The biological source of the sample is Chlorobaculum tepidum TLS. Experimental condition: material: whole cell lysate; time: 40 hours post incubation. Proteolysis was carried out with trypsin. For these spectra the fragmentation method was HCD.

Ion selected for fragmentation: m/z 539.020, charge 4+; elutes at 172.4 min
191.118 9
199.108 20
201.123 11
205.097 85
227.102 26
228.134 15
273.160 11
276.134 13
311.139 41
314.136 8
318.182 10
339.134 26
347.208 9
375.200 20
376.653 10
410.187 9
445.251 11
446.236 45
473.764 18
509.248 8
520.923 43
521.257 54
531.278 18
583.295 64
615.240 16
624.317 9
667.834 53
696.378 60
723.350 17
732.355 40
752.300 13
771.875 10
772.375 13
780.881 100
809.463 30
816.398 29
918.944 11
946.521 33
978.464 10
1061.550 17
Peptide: FGLGFAPESWDHLLHAAER, probability 0.99
Calculated monoisotopic mass: 2152.0490 Da; Intensity explained: 85%; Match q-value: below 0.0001; Source protein: DNA primase (dnaG, Q8KC38); Position in protein: 148-166; Organism: Chlorobaculum tepidum; Order taken from the database: F1-G2, A16-R19
Ions assigned: int PE-28 at 199.108, b2 at 205.097, int PE at 227.102, int GLG at 228.134, int GFA at 276.134, int PES at 314.136, b3 at 318.182, a4 at 347.208, b4 at 375.200, y4 at 446.236, y8^2 at 473.764, y13^3 at 520.923, y13^3 isotope at 521.257, y9^2 at 531.278, y5 at 583.295, int PESWD at 615.240, y10^2 at 624.317, y11^2 at 667.834, y6 at 696.378, y12-18^2 at 723.350, y12^2 at 732.355, int PESWDH at 752.300, y13-18^2 at 771.875, y13-17^2 at 772.375, y13^2 at 780.881, y7 at 809.463, y14^2 at 816.398, y8 at 946.521, y9 at 1061.550